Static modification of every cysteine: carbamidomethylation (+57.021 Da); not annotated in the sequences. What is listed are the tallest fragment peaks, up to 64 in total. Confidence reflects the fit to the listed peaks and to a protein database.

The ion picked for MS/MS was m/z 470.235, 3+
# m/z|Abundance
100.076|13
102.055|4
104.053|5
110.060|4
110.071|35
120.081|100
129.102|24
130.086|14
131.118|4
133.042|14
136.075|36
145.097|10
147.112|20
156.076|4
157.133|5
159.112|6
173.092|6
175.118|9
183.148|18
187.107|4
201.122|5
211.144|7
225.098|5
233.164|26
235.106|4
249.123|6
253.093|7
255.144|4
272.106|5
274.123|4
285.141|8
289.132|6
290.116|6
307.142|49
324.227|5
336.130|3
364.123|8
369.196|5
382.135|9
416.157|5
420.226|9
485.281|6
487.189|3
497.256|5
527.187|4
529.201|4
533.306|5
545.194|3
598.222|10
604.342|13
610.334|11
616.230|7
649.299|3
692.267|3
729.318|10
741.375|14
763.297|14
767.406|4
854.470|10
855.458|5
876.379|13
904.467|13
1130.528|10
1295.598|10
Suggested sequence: LFEDHYAIICK (prob. 0.99)
Molecular formula: C65H97N15O18S
Calculated mass: 1407.6857 Da
Bonds covered: 8 of 10
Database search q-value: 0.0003
Measured neutral mass: 1407.683 Da
Interpreted peaks:
102.06: immonium E
110.07: immonium H
120.08: immonium F
129.10: y1-H2O
130.09: y1-NH3
133.04: immonium C(cam)
136.08: immonium Y
147.11: y1
225.10: int(DH-CO)
233.16: a2
235.11: int(YA)
253.09: int(DH)
289.13: y2-H2O
290.12: y2-NH3
307.14: y2
364.12: int(EDH-H2O)
382.14: int(EDH)
420.23: y3
487.19: int(DHYA)
529.20: int(FEDH)
533.31: y4
545.19: int(EDHY)
604.34: y5
767.41: y6
876.38: b7
904.47: y7
1130.53: y9-H2O
1295.60: y10

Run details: The digesting enzyme was trypsin. Acquisition was done on Q Exactive. The peak lists were processed by MaxQuant, which moves fragments of known charge to their 1+ m/z.